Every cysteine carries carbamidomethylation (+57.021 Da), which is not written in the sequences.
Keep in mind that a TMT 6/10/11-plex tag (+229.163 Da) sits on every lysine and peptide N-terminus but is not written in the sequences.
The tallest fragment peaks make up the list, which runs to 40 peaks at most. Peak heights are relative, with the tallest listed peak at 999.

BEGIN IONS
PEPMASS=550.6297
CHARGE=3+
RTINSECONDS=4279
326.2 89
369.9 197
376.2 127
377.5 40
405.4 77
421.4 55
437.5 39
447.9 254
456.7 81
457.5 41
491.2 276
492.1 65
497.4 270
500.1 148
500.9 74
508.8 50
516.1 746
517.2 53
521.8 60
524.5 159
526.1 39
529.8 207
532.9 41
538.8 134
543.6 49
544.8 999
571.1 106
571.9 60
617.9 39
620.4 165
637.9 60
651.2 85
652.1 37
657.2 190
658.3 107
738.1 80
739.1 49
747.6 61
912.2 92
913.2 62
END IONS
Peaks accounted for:
326.2	y3(2+)
369.9	y4(2+)
376.2	y1
421.4	b5(2+)
447.9	b6-H2O(2+)
456.7	b6(2+)
491.2	y2
492.1	y2 isotope
497.4	y7(2+)
500.1	b7(2+)
544.8	precursor-H2O(3+)
571.1	b8-H2O(2+)
617.9	y9(2+)
637.9	b9(2+)
651.2	y3
652.1	y3 isotope
657.2	b3
658.3	b3 isotope
738.1	y4
739.1	y4 isotope
Suggested sequence: WIQPSASCDK [0.99]
PTMs: only the fixed ones | Elemental formula: C67[13C]8H118N16[15N]2O21S | Precursor error: +1.5 ppm | Bonds covered: 7 of 9 | Protein: Inner nuclear membrane protein Man1 (Lemd3, Q9WU40) | Precursor neutral mass: 1648.867 Da | Order not shown by the fragments: I2-Q3, P4-S5

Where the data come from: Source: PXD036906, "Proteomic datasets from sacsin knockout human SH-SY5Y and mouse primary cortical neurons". The origin of the sample is Mus musculus. Proteolytic enzyme: trypsin. Which fragmentation method? CID. Fragment m/z values are accurate only to about 0.5.